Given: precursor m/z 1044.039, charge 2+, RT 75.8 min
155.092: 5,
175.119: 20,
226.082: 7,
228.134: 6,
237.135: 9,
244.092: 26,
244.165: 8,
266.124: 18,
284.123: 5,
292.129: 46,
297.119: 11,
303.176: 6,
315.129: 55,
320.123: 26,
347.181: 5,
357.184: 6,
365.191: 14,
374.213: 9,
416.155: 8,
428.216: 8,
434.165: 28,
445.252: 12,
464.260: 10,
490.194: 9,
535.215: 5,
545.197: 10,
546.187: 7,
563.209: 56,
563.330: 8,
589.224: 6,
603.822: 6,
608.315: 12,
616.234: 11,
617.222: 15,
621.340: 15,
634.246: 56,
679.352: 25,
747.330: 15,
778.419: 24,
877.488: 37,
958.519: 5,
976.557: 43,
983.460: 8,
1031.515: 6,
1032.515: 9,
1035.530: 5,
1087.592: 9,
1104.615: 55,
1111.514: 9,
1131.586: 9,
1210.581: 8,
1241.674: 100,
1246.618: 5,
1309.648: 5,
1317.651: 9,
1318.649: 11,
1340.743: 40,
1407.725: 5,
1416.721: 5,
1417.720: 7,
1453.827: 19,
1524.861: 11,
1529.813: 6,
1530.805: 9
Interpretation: (+57.02)-DFNEALVHQVVVAYAAGAR (toss-up, 40%); or D(+57.02)FNEALVHQVVVAYAAGAR (long shot, 20%); or anything else (toss-up, 40%)
The fragments leave the site open.
Observed mass: 2086.063 Da
Fragment assignments under the best match: y12 = 1241.674, b4 = 563.209, b5 = 634.246, y11 = 1104.615, int NEA = 315.129, a2 = 292.129, y10 = 976.557, y13 = 1340.743, y9 = 877.488, b3 = 434.165, int NE = 244.092, b2 = 320.123, y7 = 679.352, y8 = 778.419, y1 = 175.119, y14 = 1453.827, int HQ = 266.124, b5-NH3 = 617.222, b6 = 747.330, y12++ = 621.340, int VHQ = 365.191, y6 = 608.315, y5 = 445.252, y15 = 1524.861, int NEA-H2O = 297.119, b5-H2O = 616.234, int VHQV = 464.260, b4-H2O = 545.197, y11-NH3 = 1087.592, int VH = 237.135, b9 = 1111.514, y4 = 374.213, b8 = 983.460, int NEAL = 428.216, b3-H2O = 416.155, b10 = 1210.581, b4-NH3 = 546.187, int NE-H2O = 226.082, y3 = 303.176, y4-NH3 = 357.184, int QV = 228.134, a4 = 535.215, precursor-NH3++ = 1035.530, b11 = 1309.648

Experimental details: Sampled organism(s): Escherichia coli. Enzyme used for proteolysis: trypsin. Instrument: Q Exactive; fragmentation: HCD.